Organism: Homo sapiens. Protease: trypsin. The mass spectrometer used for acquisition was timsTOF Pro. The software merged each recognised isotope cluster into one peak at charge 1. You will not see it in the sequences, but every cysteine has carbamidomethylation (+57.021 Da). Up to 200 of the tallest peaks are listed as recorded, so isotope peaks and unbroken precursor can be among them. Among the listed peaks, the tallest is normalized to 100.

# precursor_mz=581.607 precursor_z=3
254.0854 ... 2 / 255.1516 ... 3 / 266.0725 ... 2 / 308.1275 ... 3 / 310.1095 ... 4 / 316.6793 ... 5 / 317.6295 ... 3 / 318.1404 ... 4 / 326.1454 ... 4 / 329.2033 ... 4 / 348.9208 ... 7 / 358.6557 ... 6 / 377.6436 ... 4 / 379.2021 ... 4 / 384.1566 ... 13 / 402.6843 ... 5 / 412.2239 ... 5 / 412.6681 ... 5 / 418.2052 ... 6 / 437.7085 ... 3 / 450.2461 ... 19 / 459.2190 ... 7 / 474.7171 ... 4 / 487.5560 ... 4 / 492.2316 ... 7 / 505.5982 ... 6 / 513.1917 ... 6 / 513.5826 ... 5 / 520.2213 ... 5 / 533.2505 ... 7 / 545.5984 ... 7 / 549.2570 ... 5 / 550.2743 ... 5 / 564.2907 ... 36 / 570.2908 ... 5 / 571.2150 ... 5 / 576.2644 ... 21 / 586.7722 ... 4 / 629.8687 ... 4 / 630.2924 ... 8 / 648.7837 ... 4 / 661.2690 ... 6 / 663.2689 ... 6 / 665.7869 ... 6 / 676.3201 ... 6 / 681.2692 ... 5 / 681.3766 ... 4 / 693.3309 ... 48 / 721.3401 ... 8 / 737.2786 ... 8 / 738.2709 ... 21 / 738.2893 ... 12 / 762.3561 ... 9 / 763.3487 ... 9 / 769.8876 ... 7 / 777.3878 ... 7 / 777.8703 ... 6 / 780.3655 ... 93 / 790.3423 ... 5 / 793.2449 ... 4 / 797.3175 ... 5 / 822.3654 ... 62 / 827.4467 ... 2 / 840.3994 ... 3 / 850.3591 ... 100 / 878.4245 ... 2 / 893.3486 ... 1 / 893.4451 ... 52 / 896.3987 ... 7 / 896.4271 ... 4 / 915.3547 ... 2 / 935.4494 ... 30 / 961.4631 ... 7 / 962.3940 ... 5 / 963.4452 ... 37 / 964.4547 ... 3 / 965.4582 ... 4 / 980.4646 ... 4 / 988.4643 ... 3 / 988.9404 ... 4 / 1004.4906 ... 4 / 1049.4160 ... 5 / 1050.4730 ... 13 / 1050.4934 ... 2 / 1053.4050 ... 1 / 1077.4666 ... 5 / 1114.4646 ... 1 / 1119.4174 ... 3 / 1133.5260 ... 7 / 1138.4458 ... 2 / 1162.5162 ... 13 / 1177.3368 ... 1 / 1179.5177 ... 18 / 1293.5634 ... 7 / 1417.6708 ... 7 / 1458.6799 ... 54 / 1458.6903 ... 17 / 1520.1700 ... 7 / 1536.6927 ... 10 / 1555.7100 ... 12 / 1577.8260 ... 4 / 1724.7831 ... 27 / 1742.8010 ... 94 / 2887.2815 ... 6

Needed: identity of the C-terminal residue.
Arginine (R)

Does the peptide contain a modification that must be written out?
No, none to report.

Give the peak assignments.
y4 450.25
y5 564.29
y6 693.33
y7 780.37
y8 893.45
y13 1417.67
y14²⁺ 777.87
b3 326.15
b5 520.22
b7 737.28
b8 850.36
b9 963.45
b10 1050.47
b11 1179.52
b12 1293.56
y7-H2O 762.36
y14-H2O 1536.69
a5 492.23
a8 822.37
a9 935.45
parent 1742.80
b9 iso1 964.45

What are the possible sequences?
TSHGHCGLLSENGAFR (very high, 99%)

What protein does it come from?
Delta-aminolevulinic acid dehydratase (ALAD, P13716), residues 127 to 142.

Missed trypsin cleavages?
No missed cleavages.

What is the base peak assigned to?
At m/z 850.3591: b8, corresponding to the first 8 residues (TSHGHCGL), charge 1+.

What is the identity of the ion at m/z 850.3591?
The signal at m/z 850.3591 is annotated b8: the first 8 residues (TSHGHCGL), charge 1+.